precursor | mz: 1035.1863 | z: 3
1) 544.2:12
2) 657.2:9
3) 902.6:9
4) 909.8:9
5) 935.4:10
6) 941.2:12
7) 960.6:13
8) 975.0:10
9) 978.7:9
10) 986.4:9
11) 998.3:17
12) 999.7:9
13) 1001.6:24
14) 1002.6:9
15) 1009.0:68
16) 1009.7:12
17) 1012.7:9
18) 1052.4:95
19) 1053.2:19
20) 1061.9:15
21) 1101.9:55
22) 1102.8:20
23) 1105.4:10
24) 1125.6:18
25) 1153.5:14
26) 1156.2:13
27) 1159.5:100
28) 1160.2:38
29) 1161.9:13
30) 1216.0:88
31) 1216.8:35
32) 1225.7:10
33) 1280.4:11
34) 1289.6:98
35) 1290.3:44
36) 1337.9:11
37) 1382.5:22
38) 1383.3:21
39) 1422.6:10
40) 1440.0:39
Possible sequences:
1. IINGEFLDVSPSEFAFIGSVDDLFKKES 90%
Modified residues: none | Calculated monoisotopic mass: 3102.5437 Da | Matched intensity: 53% | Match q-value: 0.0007 | Organism: Mesomycoplasma hyopneumoniae
Identified fragments:
1337.9: y12
1052.4: y19++
1101.9: y20++
1159.5: y21++
1216.0: y22++
1289.6: y23++
1382.5: y25++
902.6: b8
1001.6: b9
1012.7: b19++
1061.9: b20++
1053.2: b20-H2O++
1002.6: b9 isotope

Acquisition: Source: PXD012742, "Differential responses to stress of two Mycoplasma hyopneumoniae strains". The study's record names Mesomycoplasma hyopneumoniae J and Mesomycoplasma hyopneumoniae 7448. Sample details: strain: 7448; treatment: control (no stress). Proteins were proteolysed with trypsin. Instrument: LTQ Orbitrap Elite; fragmentation: CID. Low-resolution MS/MS; allow 0.5 m/z on fragment masses.